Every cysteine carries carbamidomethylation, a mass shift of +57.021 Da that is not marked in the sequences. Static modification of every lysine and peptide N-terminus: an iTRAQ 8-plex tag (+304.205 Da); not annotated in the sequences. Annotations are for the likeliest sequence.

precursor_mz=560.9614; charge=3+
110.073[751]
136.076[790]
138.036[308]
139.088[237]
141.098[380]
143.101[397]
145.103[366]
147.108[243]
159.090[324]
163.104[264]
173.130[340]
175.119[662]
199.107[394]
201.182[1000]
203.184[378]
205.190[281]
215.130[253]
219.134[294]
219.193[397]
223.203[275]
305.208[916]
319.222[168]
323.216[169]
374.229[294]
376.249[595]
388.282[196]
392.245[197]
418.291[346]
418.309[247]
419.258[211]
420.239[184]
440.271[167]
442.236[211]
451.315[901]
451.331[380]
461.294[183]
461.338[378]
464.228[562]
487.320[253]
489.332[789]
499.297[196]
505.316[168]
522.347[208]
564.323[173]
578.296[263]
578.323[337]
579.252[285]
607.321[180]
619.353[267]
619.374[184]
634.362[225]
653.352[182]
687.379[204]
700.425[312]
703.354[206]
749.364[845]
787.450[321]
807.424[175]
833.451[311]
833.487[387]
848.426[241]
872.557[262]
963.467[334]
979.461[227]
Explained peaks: y1 at 175.119; b1 at 418.291; y4 at 464.228; b2-18 at 487.320; y5 at 579.252; b3 at 619.374; b4-18 at 700.425; y7 at 749.364; b5 at 833.451; y8 at 848.426; y9 at 963.467
Putative peptide: LSNVDVGIDMGTR [99%]
Calculated monoisotopic mass: 1679.8819 Da
Mass error: -11.6 ppm
Intensity explained: 20%
Cleavages seen: 8 of 12
Observed mass: 1679.862 Da

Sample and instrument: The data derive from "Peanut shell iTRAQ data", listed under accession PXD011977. Organism of origin: Arachis hypogaea. Sample conditions: run type: fraction series; material: shell; extract: high-pH reversed-phase peptide fraction; itraq channels: mixed treatment conditions. Enzymatic digestion was performed using trypsin. MS used: TripleTOF 5600.